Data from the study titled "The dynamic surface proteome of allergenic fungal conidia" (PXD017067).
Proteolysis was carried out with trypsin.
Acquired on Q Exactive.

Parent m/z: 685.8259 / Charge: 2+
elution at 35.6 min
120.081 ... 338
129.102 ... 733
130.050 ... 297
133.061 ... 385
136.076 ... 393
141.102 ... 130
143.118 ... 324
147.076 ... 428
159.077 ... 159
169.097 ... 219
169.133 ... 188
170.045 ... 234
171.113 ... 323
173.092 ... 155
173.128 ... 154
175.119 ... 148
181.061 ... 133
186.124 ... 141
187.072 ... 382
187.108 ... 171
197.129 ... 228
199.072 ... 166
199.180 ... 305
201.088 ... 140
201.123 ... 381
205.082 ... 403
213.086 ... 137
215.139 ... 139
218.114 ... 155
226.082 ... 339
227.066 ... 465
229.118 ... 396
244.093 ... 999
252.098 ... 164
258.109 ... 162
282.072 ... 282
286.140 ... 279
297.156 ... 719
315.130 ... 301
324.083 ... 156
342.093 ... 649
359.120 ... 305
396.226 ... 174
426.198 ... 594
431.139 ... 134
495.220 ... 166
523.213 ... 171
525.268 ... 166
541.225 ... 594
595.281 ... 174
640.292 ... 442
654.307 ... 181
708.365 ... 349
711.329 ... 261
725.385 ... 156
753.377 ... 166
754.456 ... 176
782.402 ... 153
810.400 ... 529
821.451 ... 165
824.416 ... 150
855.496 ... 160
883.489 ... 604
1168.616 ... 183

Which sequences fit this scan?
VPAQEDLGLDQDA
Assignment confidence: very high, 99%
Other contenders: none found

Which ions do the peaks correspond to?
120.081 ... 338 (none)
129.102 ... 733 (none)
130.050 ... 297 (none)
133.061 ... 385 (none)
136.076 ... 393 (none)
141.102 ... 130 (none)
143.118 ... 324 (none)
147.076 ... 428 (none)
159.077 ... 159 (none)
169.097 ... 219 (none)
169.133 ... 188 (a2)
170.045 ... 234 (none)
171.113 ... 323 (none)
173.092 ... 155 (none)
173.128 ... 154 (none)
175.119 ... 148 (none)
181.061 ... 133 (none)
186.124 ... 141 (none)
187.072 ... 382 (y2-H2O)
187.108 ... 171 (none)
197.129 ... 228 (b2)
199.072 ... 166 (none)
199.180 ... 305 (none)
201.088 ... 140 (none)
201.123 ... 381 (none)
205.082 ... 403 (y2)
213.086 ... 137 (none)
215.139 ... 139 (none)
218.114 ... 155 (none)
226.082 ... 339 (none)
227.066 ... 465 (none)
229.118 ... 396 (none)
244.093 ... 999 (none)
252.098 ... 164 (none)
258.109 ... 162 (none)
282.072 ... 282 (none)
286.140 ... 279 (none)
297.156 ... 719 (none)
315.130 ... 301 (y3-H2O)
324.083 ... 156 (none)
342.093 ... 649 (none)
359.120 ... 305 (none)
396.226 ... 174 (b4)
426.198 ... 594 (none)
431.139 ... 134 (y4-NH3)
495.220 ... 166 (none)
523.213 ... 171 (none)
525.268 ... 166 (b5)
541.225 ... 594 (none)
595.281 ... 174 (none)
640.292 ... 442 (b6)
654.307 ... 181 (none)
708.365 ... 349 (none)
711.329 ... 261 (none)
725.385 ... 156 (a7)
753.377 ... 166 (b7)
754.456 ... 176 (none)
782.402 ... 153 (a8)
810.400 ... 529 (b8)
821.451 ... 165 (none)
824.416 ... 150 (none)
855.496 ... 160 (none)
883.489 ... 604 (none)
1168.616 ... 183 (none)

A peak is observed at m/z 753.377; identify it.
Identity of m/z 753.377: b7 - the first 7 residues (VPAQEDL), charge 1+.

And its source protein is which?
Pyruvate kinase (CC77DRAFT_60210, A0A177E495, Alternaria alternata), residues 523 to 535 (other genes whose proteins hold it: 1).

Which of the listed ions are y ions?
y2.

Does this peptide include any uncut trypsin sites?
No missed cleavages.